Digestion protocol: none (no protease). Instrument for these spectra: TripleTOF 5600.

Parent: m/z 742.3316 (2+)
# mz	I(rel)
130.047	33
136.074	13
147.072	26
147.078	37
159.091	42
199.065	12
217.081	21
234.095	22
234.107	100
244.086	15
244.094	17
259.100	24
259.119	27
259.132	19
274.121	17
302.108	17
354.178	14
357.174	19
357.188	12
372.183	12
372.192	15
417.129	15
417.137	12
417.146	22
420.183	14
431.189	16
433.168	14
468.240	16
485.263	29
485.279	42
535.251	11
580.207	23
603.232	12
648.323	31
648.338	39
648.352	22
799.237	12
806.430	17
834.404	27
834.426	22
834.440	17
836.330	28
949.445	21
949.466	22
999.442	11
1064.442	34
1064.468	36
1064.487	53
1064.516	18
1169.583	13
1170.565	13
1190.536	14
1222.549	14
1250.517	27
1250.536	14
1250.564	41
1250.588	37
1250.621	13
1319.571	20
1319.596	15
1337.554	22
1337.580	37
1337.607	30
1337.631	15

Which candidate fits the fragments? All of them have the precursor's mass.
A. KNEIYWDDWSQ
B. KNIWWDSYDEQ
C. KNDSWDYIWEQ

Answer: A
Tally of matched b and y ions: 12 for A, 2 for B and 2 for C.

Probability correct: 98%
Ion assignments:
234.107 → y2
159.091 → Imm-W
485.279 → b4
648.338 → b5
147.078 → y1
1337.580 → b10
1064.468 → b8
130.047 → y1-NH3
836.330 → y6
834.404 → b6
580.207 → YWDD internal
1337.554 → y10-H2O
949.445 → b7
217.081 → y2-NH3
1319.571 → b10-H2O
357.174 → NEI internal
806.430 → a6
274.121 → WS internal
244.094 → NE internal
468.240 → b4-NH3
372.192 → b3
354.178 → b3-H2O
1250.536 → b9
1222.549 → a9
420.183 → y3
136.074 → Imm-Y
417.137 → WDD internal